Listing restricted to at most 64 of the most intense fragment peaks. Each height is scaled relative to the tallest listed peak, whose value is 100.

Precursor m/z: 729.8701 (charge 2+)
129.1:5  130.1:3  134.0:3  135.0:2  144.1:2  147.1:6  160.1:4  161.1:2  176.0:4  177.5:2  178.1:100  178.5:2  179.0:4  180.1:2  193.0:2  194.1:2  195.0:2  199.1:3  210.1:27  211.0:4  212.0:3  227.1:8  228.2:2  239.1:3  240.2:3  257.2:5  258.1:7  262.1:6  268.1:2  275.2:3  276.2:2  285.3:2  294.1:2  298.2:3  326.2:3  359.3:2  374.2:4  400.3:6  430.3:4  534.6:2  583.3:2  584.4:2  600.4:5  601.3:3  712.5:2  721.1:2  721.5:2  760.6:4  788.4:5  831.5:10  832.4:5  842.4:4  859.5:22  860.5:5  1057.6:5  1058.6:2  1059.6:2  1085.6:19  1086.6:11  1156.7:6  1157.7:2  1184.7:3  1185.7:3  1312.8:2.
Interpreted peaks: 147.1 [y1 +K] | 275.2 [y2 +Q] | 374.2 [y3 +V] | 600.4 [y5 +PE] | 859.5 [b8] | 1085.6 [b10 +PE] | 1184.7 [b11 +V] | 129.1 [y1-18] | 257.2 [y2-18] | 258.1 [y2-17] | 583.3 [y5-17] | 831.5 [a8] | 1057.6 [a10] | 1156.7 [a11] | 860.5 [b8 13C] | 1086.6 [b10 13C]
Sequences that fit:
1) EEEVSVSVPEVQK, 45%
2) PNSTSSREAEPRK, 20%
The evidence is split between these peptides.

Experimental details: The protein sample was treated with trypsin for digestion. Peptide fragmentation: HCD. The fragment scans are low resolution (about ±0.5 m/z).